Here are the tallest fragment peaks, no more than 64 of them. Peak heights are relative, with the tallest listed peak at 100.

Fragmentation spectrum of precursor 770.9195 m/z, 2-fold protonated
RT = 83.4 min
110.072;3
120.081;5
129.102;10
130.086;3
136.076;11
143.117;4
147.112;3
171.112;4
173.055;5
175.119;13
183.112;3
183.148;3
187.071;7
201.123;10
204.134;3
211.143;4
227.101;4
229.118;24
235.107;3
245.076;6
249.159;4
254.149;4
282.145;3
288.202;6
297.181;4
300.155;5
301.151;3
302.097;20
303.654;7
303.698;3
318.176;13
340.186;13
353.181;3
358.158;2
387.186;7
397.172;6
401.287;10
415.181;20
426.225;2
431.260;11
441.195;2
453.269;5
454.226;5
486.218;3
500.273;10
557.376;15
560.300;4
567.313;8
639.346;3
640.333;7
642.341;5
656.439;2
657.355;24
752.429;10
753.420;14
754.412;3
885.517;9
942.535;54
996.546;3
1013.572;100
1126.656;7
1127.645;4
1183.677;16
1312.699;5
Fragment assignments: 1013.572 (y10); 942.535 (y9); 229.118 (b2); 302.097 (int DEG); 415.181 (b4); 1183.677 (y12); 557.376 (y5); 175.119 (y1); 201.123 (a2); 401.287 (y3); 885.517 (y8); 187.071 (int EG); 1126.656 (y11); 387.186 (a4); 397.172 (b4-H2O); 245.076 (int DE); 288.202 (y2); 300.155 (int EGI); 173.055 (int GD); 171.112 (int GI); 143.117 (int GI-CO); 282.145 (int EGI-H2O); 996.546 (y10-NH3); 656.439 (y6); 358.158 (b3)
Match: LDEGIAGDNVGVLLR, probability 99%
Modified residues: none | Monoisotopic mass: 1539.8257 Da | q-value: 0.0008 | Protein's organism: Streptococcus mutans | Neutral mass: 1539.824 Da | Specificity: one end was not made by the enzyme | Residues whose order the peaks leave open: L1-D2, D8-N9, G11-V12

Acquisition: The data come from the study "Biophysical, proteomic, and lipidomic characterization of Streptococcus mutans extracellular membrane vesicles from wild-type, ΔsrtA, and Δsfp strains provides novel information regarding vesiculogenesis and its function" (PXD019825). The analysed material came from Streptococcus mutans serotype C. Recorded for this sample: material: cytoplasmic membrane; medium: Terleckyj defined medium; genotype: wild type. The proteins underwent trypsin digestion. Acquisition was done on Q Exactive HF.